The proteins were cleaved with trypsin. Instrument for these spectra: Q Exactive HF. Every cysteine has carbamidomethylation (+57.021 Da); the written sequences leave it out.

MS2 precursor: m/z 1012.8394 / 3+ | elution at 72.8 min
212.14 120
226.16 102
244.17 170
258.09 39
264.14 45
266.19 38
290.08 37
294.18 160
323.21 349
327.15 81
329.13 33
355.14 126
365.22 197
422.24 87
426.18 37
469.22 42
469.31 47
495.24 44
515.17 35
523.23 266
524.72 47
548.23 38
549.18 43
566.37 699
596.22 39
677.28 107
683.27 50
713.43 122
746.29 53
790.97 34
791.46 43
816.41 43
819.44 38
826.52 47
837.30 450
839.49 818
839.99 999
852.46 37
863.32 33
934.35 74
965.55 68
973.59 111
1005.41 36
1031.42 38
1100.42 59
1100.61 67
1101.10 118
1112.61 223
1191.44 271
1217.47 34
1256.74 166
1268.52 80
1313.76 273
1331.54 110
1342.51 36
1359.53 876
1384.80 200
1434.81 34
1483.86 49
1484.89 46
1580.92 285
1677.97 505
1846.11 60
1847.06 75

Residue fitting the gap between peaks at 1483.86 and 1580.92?
With a residue mass of 97.05, proline (P) matches the gap of 97.06.

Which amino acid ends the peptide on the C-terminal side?
Lysine [K].

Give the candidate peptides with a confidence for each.
KCCVECPPCPAPPVAGPSVFLFPPKPK
ID confidence: 0.99

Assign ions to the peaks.
244.17 [y2], 469.31 [y4], 566.37 [y5], 713.43 [y6], 826.52 [y7], 973.59 [y8], 1256.74 [y11], 1313.76 [y12], 1384.80 [y13], 1483.86 [y14], 1580.92 [y15], 790.97 [y15^2+], 1677.97 [y16], 839.49 [y16^2+], 548.23 [b4], 677.28 [b5], 837.30 [b6], 934.35 [b7], 1031.42 [b8], 1191.44 [b9], 596.22 [b9^2+], 1359.53 [b11], 226.16 [y2-H2O], 1342.51 [b11-NH3], 1331.54 [a11], 258.09 [CP internal], 290.08 [EC internal], 294.18 [PPV internal], 323.21 [PPK internal], 329.13 [CPA internal], 355.14 [CPP internal], 365.22 [APPV internal], 422.24 [PPVAG internal], 426.18 [PCPA internal], 515.17 [CPPC internal], 523.23 [PPCPA internal], 549.18 [CCVE internal], 839.99 [y16^2+ 13C]

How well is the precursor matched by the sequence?
The theoretical value, m/z 1012.8371, yields a relative error of +2.3 ppm.